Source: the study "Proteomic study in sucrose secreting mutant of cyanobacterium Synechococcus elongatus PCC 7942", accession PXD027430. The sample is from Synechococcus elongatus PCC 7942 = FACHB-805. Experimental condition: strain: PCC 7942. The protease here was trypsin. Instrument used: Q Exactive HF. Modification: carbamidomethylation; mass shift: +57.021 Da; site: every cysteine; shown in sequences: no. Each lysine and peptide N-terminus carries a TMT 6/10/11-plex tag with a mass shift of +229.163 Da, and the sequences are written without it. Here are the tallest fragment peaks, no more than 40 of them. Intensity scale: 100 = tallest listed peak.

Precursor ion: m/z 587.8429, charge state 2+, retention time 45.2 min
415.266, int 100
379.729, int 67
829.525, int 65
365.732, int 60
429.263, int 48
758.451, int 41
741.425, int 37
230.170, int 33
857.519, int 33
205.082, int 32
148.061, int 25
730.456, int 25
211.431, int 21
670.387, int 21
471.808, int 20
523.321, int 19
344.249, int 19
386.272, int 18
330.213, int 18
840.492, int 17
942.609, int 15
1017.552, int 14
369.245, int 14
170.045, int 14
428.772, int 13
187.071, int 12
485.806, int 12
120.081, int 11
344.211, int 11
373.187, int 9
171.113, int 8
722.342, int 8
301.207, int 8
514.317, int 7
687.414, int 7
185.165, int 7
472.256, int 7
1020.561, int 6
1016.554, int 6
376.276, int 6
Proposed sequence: RPGFAVIGE 0.99
Monoisotopic mass: 1173.6709 Da | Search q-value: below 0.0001
Peak annotations: 379.73 [b5(2+)] | 829.53 [a6] | 429.26 [b6(2+)] | 758.45 [b5] | 741.43 [b5-NH3] | 230.17 [cleaved tag] | 857.52 [b6] | 205.08 [y2] | 148.06 [y1] | 730.46 [a5] | 670.39 [b4-NH3] | 523.32 [b3-NH3] | 386.27 [b1] | 840.49 [b6-NH3] | 187.07 [y2-H2O] | 485.81 [b7(2+)] | 120.08 [imm(F)] | 344.21 [b4(2+)] | 373.19 [int PGFA] | 171.11 [int AV] | 514.32 [b8(2+)] | 687.41 [b4] | 472.26 [int PGFAV]